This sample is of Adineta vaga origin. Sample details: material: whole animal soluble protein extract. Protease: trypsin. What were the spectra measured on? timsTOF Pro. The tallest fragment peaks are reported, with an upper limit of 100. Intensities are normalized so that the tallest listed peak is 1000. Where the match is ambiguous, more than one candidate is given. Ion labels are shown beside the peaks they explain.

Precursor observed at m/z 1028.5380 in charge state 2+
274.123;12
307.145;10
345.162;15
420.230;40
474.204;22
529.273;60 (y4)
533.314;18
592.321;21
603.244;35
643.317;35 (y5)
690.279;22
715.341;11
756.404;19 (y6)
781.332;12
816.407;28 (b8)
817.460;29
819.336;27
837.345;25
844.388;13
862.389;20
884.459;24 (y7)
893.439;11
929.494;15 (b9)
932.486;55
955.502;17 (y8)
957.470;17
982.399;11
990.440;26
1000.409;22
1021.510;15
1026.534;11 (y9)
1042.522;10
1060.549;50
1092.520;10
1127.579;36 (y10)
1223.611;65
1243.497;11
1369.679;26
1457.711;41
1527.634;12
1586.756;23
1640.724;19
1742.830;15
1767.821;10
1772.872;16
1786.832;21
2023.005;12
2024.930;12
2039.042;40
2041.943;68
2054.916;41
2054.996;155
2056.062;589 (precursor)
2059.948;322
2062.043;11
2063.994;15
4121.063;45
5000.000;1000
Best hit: SISTLANEITAAQLNPEQR
Confidence in the match: strong
Also possible: none in contention
Modifications: none
Elemental formula: C86H146N26O32
Error: +0.9 ppm
Matched intensity: 25%
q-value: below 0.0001
Protein: TBCC domain-containing protein 1 (BJG266_LOCUS13561, A0A813RG08)
Location: 500-518
Precursor neutral mass: 2055.061 Da
Residues whose order the peaks leave open: S1-E8, P16-R19